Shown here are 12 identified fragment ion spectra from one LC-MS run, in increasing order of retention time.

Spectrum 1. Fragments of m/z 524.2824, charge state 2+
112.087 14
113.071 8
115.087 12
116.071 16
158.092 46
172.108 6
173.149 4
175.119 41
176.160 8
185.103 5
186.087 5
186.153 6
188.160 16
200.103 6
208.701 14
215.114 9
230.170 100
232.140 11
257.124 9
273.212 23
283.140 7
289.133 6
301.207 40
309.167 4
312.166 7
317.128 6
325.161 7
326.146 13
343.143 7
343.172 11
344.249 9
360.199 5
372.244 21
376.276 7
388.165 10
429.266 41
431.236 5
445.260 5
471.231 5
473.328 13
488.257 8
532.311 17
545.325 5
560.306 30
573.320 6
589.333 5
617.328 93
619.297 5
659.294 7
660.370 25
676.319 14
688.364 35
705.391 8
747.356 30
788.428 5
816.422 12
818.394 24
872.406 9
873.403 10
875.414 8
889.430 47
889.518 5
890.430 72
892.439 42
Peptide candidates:
1. (+229.16)-AAGMGAQGR (almost certain, 99%)
Elemental formula: C39[13C]4H75N14[15N]O13S
Calculated mass: 1046.5494 Da
Mass error: +0.8 ppm
Matched intensity: 64%
Protein match: Inositol 1,4,5-trisphosphate-gated calcium channel ITPR3 (ITPR3, Q14573)
Location: 332-340
Precursor neutral mass: 1046.550 Da
Order not fixed by the main ion series: none
Peaks accounted for: 175.119: y1 | 232.140: y2 | 360.199: y3 | 431.236: y4 | 488.257: y5 | 619.297: y6 | 676.319: y7 | 747.356: y8 | 301.207: b1 | 372.244: b2 | 429.266: b3 | 560.306: b4 | 617.328: b5 | 688.364: b6 | 816.422: b7 | 158.092: y1-17 | 215.114: y2-17 | 343.172: y3-17 | 471.231: y5-17 | 659.294: y7-17 | 273.212: a1 | 344.249: a2 | 532.311: a4 | 589.333: a5 | 660.370: a6 | 788.428: a7 | 172.108: internal AQ-28 | 186.087: internal QG | 200.103: internal AQ | 257.124: internal GAQ | 317.128: internal AGMG | 388.165: internal MGAQ | 112.087: immonium R-17 | 230.170: intact tag

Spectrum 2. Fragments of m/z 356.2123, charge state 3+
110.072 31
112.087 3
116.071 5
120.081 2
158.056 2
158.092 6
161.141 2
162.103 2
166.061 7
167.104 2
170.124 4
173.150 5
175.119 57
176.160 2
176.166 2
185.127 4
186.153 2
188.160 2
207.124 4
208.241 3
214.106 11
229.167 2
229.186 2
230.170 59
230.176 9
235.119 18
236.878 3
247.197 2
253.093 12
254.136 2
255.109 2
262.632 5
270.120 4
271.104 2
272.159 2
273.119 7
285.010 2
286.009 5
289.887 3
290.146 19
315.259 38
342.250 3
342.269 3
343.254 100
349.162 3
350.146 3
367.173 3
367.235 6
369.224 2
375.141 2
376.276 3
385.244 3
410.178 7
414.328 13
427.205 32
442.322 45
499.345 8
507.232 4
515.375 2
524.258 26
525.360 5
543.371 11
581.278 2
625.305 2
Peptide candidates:
1. (+229.16)-LVTPHDR (almost certain, 99%)
Elemental formula: C44[13C]4H80N13[15N]O13
Calculated mass: 1065.6134 Da
Mass error: +1.6 ppm
Matched intensity: 80%
Protein match: SHC-transforming protein 1 (SHC1, P29353)
Location: 322-328
Precursor neutral mass: 1065.615 Da
Order not fixed by the main ion series: none
Peaks accounted for: 175.119: y1 | 290.146: y2 | 427.205: y3 | 214.106: y3^2 | 524.258: y4 | 262.632: y4^2 | 625.305: y5 | 343.254: b1 | 442.322: b2 | 543.371: b3 | 158.092: y1-17 | 273.119: y2-17 | 410.178: y3-17 | 507.232: y4-17 | 525.360: b3-18 | 315.259: a1 | 414.328: a2 | 515.375: a3 | 207.124: internal PH-28 | 235.119: internal PH | 253.093: internal HD | 350.146: internal PHD | 110.072: immonium H | 112.087: immonium R-17 | 230.170: intact tag

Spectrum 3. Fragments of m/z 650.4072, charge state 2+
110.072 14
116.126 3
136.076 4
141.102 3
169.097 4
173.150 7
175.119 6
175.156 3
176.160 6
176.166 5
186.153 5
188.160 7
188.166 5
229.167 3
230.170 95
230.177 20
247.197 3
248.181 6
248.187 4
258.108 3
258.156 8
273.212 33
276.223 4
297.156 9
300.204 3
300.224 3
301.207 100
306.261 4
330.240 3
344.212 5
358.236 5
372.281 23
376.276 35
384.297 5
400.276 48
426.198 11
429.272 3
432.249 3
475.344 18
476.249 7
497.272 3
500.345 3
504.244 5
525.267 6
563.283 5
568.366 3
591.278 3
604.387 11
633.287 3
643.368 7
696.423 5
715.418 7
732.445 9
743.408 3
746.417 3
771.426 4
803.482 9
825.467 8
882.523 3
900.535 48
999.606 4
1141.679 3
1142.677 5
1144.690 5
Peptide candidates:
1. (+229.16)-AVPAQEVK(+229.16) (almost certain, 99%)
Elemental formula: C53[13C]8H104N12[15N]2O16
Calculated mass: 1298.7964 Da
Mass error: +2.7 ppm
Matched intensity: 71%
Protein match: Nuclear receptor coactivator 6 (NCOA6, Q14686)
Location: 1443-1450
Precursor neutral mass: 1298.800 Da
Order not fixed by the main ion series: none
Peaks accounted for: 376.276: y1 | 475.344: y2 | 604.387: y3 | 732.445: y4 | 803.482: y5 | 900.535: y6 | 999.606: y7 | 301.207: b1 | 400.276: b2 | 568.366: b4 | 696.423: b5 | 825.467: b6 | 715.418: y4-17 | 882.523: y6-18 | 273.212: a1 | 372.281: a2 | 141.102: internal PA-28 | 169.097: internal PA | 258.108: internal QE | 297.156: internal PAQ | 426.198: internal PAQE | 525.267: internal PAQEV | 230.170: intact tag

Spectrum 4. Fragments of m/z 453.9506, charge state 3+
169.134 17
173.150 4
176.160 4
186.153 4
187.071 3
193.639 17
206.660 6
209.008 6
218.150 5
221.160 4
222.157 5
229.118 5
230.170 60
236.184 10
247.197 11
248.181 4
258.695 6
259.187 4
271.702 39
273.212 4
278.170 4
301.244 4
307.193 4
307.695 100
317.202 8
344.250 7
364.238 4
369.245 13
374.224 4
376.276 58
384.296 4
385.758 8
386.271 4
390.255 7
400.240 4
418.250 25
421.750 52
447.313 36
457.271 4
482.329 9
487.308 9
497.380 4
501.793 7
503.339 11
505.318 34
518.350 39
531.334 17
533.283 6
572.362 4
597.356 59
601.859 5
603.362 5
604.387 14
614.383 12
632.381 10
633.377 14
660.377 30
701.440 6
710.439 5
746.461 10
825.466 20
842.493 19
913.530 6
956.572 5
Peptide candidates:
1. (+229.16)-RLDLDAAK(+229.16) (almost certain, 99%)
Elemental formula: C54[13C]8H108N14[15N]2O17
Calculated mass: 1358.8287 Da
Mass error: +0.9 ppm
Matched intensity: 58%
Protein match: Endophilin-B1 (SH3GLB1, Q9Y371)
Location: 169-176
Precursor neutral mass: 1358.830 Da
Order not fixed by the main ion series: L2-D3
Peaks accounted for: 376.276: y1 | 447.313: y2 | 518.350: y3 | 633.377: y4 | 746.461: y5 | 386.271: b1 | 193.639: b1^2 | 614.383: b3 | 307.695: b3^2 | 364.238: b4^2 | 842.493: b5 | 421.750: b5^2 | 913.530: b6 | 457.271: b6^2 | 482.329: b2-17 | 597.356: b3-17 | 710.439: b4-17 | 825.466: b5-17 | 187.071: internal DA | 229.118: internal LD | 230.170: intact tag

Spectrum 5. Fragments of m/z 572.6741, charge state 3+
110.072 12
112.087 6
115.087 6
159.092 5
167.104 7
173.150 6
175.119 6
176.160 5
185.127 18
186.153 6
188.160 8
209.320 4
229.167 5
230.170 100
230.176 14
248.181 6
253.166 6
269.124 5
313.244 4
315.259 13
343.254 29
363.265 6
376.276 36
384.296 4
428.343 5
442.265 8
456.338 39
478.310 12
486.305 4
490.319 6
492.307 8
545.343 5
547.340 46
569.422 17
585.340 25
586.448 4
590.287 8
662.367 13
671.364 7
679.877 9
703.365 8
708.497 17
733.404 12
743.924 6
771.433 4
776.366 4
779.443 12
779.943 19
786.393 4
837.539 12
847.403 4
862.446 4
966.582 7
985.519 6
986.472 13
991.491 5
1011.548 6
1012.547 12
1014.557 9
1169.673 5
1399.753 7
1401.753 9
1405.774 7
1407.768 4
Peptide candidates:
1. (+229.16)-LIIREEADGNK(+229.16) (almost certain, 99%)
Elemental formula: C69[13C]8H132N18[15N]2O23
Calculated mass: 1714.9983 Da
Mass error: +1.2 ppm
Matched intensity: 56%
Protein match: RRP12-like protein (RRP12, Q5JTH9)
Location: 1154-1164
Precursor neutral mass: 1715.000 Da
Order not fixed by the main ion series: none
Peaks accounted for: 376.276: y1 | 490.319: y2 | 547.340: y3 | 662.367: y4 | 733.404: y5 | 862.446: y6 | 991.491: y7 | 343.254: b1 | 456.338: b2 | 569.422: b3 | 363.265: b4^2 | 492.307: b6^2 | 1169.673: b8 | 585.340: b8^2 | 708.497: b4-17 | 837.539: b5-17 | 966.582: b6-17 | 315.259: a1 | 428.343: a2 | 112.087: immonium R-17 | 230.170: intact tag

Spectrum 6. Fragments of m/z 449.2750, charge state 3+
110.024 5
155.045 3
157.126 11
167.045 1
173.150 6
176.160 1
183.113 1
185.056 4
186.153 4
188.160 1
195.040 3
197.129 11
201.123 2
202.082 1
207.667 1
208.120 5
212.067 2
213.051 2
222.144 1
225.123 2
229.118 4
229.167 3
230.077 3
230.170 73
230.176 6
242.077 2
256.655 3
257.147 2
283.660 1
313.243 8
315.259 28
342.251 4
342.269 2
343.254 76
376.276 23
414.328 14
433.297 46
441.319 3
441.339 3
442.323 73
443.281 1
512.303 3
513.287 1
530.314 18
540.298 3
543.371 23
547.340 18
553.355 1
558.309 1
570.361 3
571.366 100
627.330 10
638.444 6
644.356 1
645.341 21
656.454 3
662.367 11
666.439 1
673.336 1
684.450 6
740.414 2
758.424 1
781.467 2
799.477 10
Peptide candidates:
1. (+229.16)-LVEIDNGK(+229.16) (almost certain, 99%)
Elemental formula: C54[13C]8H106N12[15N]2O18
Calculated mass: 1344.8019 Da
Mass error: +1.0 ppm
Matched intensity: 81%
Protein match: Prelamin-A/C (LMNA, P02545)
Location: 226-233
Precursor neutral mass: 1344.803 Da
Order not fixed by the main ion series: none
Peaks accounted for: 376.276: y1 | 433.297: y2 | 547.340: y3 | 662.367: y4 | 343.254: b1 | 442.323: b2 | 571.366: b3 | 684.450: b4 | 799.477: b5 | 530.314: y3-17 | 644.356: y4-18 | 645.341: y4-17 | 758.424: y5-17 | 553.355: b3-18 | 666.439: b4-18 | 781.467: b5-18 | 315.259: a1 | 414.328: a2 | 543.371: a3 | 656.454: a4 | 201.123: internal VE-28 | 202.082: internal DN-28 | 229.118: internal VE | 230.077: internal DN | 230.170: intact tag

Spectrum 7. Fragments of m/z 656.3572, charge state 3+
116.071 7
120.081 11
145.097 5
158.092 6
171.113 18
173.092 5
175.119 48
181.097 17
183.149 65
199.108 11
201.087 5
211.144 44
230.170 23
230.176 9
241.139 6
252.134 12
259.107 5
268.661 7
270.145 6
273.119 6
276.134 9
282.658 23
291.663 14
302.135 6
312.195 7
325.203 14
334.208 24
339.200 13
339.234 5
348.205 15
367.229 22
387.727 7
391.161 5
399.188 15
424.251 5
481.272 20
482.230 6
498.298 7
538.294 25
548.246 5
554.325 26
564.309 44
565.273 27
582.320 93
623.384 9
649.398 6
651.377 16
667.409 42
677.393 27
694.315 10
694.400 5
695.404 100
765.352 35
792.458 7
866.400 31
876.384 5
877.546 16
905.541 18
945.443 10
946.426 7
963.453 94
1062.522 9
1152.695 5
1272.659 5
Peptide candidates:
1. (+229.16)-HGGTIPIVPTAEFQDR (almost certain, 99%)
Elemental formula: C85[13C]4H140N23[15N]O26
Calculated mass: 1966.0475 Da
Mass error: +1.1 ppm
Matched intensity: 88%
Protein match: Glutamate dehydrogenase 1, mitochondrial (GLUD1, P00367)
Location: 481-496
Precursor neutral mass: 1966.050 Da
Order not fixed by the main ion series: F13-D15
Peaks accounted for: 175.119: y1 | 565.273: y4 | 694.315: y5 | 765.352: y6 | 866.400: y7 | 963.453: y8 | 482.230: y8^2 | 1062.522: y9 | 1272.659: y11 | 367.229: b1 | 424.251: b2 | 481.272: b3 | 241.139: b3^2 | 582.320: b4 | 291.663: b4^2 | 695.404: b5 | 348.205: b5^2 | 792.458: b6 | 905.541: b7 | 158.092: y1-17 | 273.119: y2-17 | 548.246: y4-17 | 945.443: y8-18 | 946.426: y8-17 | 564.309: b4-18 | 282.658: b4-18^2 | 677.393: b5-18 | 339.200: b5-18^2 | 387.727: b6-18^2 | 339.234: a1 | 554.325: a4 | 667.409: a5 | 877.546: a7 | 145.097: internal TA-28 | 171.113: internal PT-28 | 173.092: internal TA | 181.097: internal PT-18 | 183.149: internal IP-28 | 199.108: internal PT | 201.087: internal AE | 211.144: internal IP | 252.134: internal PTA-18 | 270.145: internal PTA | 276.134: internal FQ | 302.135: internal TAE | 391.161: internal FQD | 399.188: internal PTAE | 120.081: immonium F | 230.170: intact tag

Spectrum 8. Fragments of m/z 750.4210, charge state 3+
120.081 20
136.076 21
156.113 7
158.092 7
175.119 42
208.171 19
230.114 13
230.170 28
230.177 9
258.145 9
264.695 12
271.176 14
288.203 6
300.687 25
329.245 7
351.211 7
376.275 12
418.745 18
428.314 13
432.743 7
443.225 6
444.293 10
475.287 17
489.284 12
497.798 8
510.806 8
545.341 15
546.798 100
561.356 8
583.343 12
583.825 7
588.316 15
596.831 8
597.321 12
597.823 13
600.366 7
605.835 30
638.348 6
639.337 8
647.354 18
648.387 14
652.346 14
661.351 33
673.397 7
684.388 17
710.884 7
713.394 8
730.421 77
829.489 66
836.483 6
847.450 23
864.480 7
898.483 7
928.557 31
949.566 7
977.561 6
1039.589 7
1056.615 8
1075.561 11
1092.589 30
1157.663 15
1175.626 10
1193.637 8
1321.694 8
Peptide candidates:
1. (+229.16)-VRDTYLDTQVVGQTGVIR (almost certain, 99%)
Elemental formula: C95[13C]4H166N27[15N]O31
Calculated mass: 2248.2378 Da
Mass error: +1.5 ppm
Matched intensity: 75%
Protein match: Transcription elongation factor SPT5 (SUPT5H, O00267)
Location: 988-1005
Precursor neutral mass: 2248.241 Da
Order not fixed by the main ion series: V1-D3, G15-V16
Peaks accounted for: 175.119: y1 | 288.203: y2 | 444.293: y4 | 545.341: y5 | 673.397: y6 | 730.421: y7 | 829.489: y8 | 928.557: y9 | 1056.615: y10 | 1157.663: y11 | 600.366: b3 | 300.687: b3^2 | 351.211: b4^2 | 864.480: b5 | 432.743: b5^2 | 977.561: b6 | 489.284: b6^2 | 1092.589: b7 | 546.798: b7^2 | 1193.637: b8 | 597.321: b8^2 | 1321.694: b9 | 661.351: b9^2 | 710.884: b10^2 | 158.092: y1-17 | 271.176: y2-17 | 713.394: y7-17 | 1039.589: y10-17 | 583.343: b3-17 | 684.388: b4-17 | 847.450: b5-17 | 1075.561: b7-17 | 1175.626: b8-18 | 588.316: b8-18^2 | 652.346: b9-18^2 | 836.483: a5 | 949.566: a6 | 230.114: internal TQ | 258.145: internal TGV | 136.076: immonium Y | 230.170: intact tag | 597.823: b8^2+i

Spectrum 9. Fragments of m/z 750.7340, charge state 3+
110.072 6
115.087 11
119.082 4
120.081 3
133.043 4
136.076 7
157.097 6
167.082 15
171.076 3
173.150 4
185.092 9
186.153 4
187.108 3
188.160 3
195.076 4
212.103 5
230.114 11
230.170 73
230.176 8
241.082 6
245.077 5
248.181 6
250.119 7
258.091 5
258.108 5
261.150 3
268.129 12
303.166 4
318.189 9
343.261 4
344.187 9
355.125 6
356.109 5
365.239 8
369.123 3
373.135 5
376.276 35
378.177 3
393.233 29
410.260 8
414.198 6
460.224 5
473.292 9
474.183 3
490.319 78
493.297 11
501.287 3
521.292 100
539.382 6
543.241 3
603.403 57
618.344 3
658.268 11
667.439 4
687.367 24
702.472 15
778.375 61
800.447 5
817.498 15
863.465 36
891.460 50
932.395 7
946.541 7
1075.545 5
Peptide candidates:
1. (+229.16)-YQPC(+57.02)LPSTQEDVINK(+229.16) (almost certain, 99%)
Elemental formula: C93[13C]8H162N22[15N]2O31S
Calculated mass: 2249.1768 Da
Mass error: +1.5 ppm
Matched intensity: 79%
Protein match: Elongation factor G, mitochondrial (GFM1, Q96RP9)
Location: 720-734
Precursor neutral mass: 2249.180 Da
Order not fixed by the main ion series: P6-S7, T8-Q9
Peaks accounted for: 376.276: y1 | 490.319: y2 | 603.403: y3 | 702.472: y4 | 817.498: y5 | 946.541: y6 | 393.233: b1 | 521.292: b2 | 618.344: b3 | 778.375: b4 | 891.460: b5 | 1075.545: b7 | 473.292: y2-17 | 365.239: a1 | 493.297: a2 | 863.465: a5 | 157.097: internal PS-28 | 167.082: internal PS-18 | 185.092: internal PS | 212.103: internal TQ-18 | 230.114: internal TQ | 245.077: internal ED | 258.091: internal PC(+57.02) | 258.108: internal QE | 355.125: internal QED-18 | 373.135: internal QED | 414.198: internal PSTQ | 474.183: internal TQED | 543.241: internal PSTQE | 658.268: internal PSTQED | 133.043: immonium C(cam) | 136.076: immonium Y | 230.170: intact tag

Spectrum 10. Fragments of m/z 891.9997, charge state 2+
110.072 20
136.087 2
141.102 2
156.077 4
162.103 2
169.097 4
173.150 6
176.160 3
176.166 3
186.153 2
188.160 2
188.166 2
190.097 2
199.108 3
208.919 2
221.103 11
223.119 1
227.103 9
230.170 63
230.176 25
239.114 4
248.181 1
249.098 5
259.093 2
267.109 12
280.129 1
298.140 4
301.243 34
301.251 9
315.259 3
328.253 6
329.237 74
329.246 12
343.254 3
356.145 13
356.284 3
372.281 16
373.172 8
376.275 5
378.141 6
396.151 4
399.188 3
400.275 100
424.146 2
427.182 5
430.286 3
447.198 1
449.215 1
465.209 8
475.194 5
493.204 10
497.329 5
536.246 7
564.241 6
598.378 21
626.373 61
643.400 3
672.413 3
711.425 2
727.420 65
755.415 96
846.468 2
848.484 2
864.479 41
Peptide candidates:
1. (+229.16)-ISLEYSELQDK(+229.16) (highly likely, 90%)
Elemental formula: C74[13C]8H133N15[15N]2O26
Calculated mass: 1781.9817 Da
Mass error: +1.8 ppm
Matched intensity: 9%
Protein match: E3 ubiquitin-protein ligase BRE1B (RNF40, O75150)
Location: 254-264
Precursor neutral mass: 1781.985 Da
Order not fixed by the main ion series: L3-E4, Y5-D10
Peaks accounted for: 376.275: y1 | 343.254: b1 | 430.286: b2 | 672.413: b4 | 315.259: a1 | 230.170: intact tag

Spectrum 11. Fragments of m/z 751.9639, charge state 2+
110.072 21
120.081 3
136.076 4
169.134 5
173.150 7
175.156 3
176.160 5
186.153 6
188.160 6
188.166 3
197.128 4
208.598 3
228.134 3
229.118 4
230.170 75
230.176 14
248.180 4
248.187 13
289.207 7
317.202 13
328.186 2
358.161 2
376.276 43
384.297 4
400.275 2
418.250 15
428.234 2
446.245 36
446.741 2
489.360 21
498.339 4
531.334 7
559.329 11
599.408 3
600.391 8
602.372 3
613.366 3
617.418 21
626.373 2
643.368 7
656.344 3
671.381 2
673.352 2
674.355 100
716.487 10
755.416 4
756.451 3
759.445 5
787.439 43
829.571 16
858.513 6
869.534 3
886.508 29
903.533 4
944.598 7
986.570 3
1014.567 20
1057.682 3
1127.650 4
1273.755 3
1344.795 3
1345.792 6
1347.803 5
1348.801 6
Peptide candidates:
1. (+229.16)-SEIDLVQIK(+229.16) (almost certain, 99%)
Elemental formula: C62[13C]8H121N13[15N]2O20
Calculated mass: 1501.9121 Da
Mass error: +0.7 ppm
Matched intensity: 75%
Protein match: Annexin A7 (ANXA7, P20073)
Location: 447-455
Precursor neutral mass: 1501.913 Da
Order not fixed by the main ion series: none
Peaks accounted for: 376.276: y1 | 489.360: y2 | 617.418: y3 | 716.487: y4 | 829.571: y5 | 944.598: y6 | 1057.682: y7 | 317.202: b1 | 446.245: b2 | 559.329: b3 | 674.355: b4 | 787.439: b5 | 886.508: b6 | 1014.567: b7 | 1127.650: b8 | 599.408: y3-18 | 600.391: y3-17 | 428.234: b2-18 | 656.344: b4-18 | 289.207: a1 | 418.250: a2 | 531.334: a3 | 759.445: a5 | 858.513: a6 | 986.570: a7 | 228.134: internal VQ | 229.118: internal ID | 328.186: internal DLV | 358.161: internal EID | 230.170: intact tag

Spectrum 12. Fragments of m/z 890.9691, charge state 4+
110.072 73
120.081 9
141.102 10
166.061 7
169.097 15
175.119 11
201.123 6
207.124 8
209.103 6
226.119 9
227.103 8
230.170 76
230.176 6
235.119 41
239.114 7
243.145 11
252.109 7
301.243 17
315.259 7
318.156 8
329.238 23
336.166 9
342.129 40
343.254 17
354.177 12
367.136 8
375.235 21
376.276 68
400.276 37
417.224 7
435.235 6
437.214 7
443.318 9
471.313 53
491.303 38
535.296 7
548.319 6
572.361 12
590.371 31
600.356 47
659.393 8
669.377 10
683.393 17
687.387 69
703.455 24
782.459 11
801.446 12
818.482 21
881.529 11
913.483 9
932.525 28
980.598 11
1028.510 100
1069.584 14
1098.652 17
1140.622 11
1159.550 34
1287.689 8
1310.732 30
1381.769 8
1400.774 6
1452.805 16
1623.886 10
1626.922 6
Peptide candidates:
1. (+229.16)-LQESPEDMPAGQTPHTVILFAHNDLVDK(+229.16) (almost certain, 99%)
Elemental formula: C152[13C]8H252N38[15N]2O49S
Calculated mass: 3559.8387 Da
Mass error: +2.4 ppm
Matched intensity: 78%
Protein match: DNA replication licensing factor MCM4 (MCM4, P33991)
Location: 354-381
Precursor neutral mass: 3559.847 Da
Order not fixed by the main ion series: P5-E6, P9-I18
Peaks accounted for: 376.276: y1 | 491.303: y2 | 590.371: y3 | 703.455: y4 | 818.482: y5 | 932.525: y6 | 1069.584: y7 | 535.296: y7^2 | 1140.622: y8 | 1287.689: y9 | 1400.774: y10 | 801.446: y20^3 | 343.254: b1 | 471.313: b2 | 600.356: b3 | 687.387: b4 | 913.483: b6 | 1028.510: b7 | 1159.550: b8 | 669.377: b4-18 | 315.259: a1 | 443.318: a2 | 572.361: a3 | 659.393: a4 | 141.102: internal PA-28 | 169.097: internal PA | 201.123: internal TV | 207.124: internal PH-28 | 209.103: internal AH | 226.119: internal PAG | 227.103: internal PE | 235.119: internal PH | 239.114: internal HT | 252.109: internal HN | 318.156: internal TPH-18 | 336.166: internal TPH | 342.129: internal PED | 354.177: internal PAGQ | 367.136: internal HND | 435.235: internal PHTV | 437.214: internal TPHT | 548.319: internal PHTVI | 110.072: immonium H | 120.081: immonium F | 230.170: intact tag
Likely also present: (+229.16)-VAAPDVVVPTLDTVR (2+), giving 175.119: y1 | 375.235: y3 | 400.276: b2 | 683.393: b5 | 782.459: b6 | 881.529: b7 | 980.598: b8 | 1098.652: y10 | 1310.732: y12 | 1381.769: y13 | 1452.805: y14

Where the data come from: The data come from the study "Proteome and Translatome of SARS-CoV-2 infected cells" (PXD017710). This one is from Homo sapiens. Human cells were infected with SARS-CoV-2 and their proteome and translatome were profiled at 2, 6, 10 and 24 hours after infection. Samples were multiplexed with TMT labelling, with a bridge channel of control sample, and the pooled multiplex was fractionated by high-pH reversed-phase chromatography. Sample conditions: run type: fraction series; material: cells; fraction: 4. enzyme=trypsin. Spectra were recorded on Q Exactive HF using HCD fragmentation.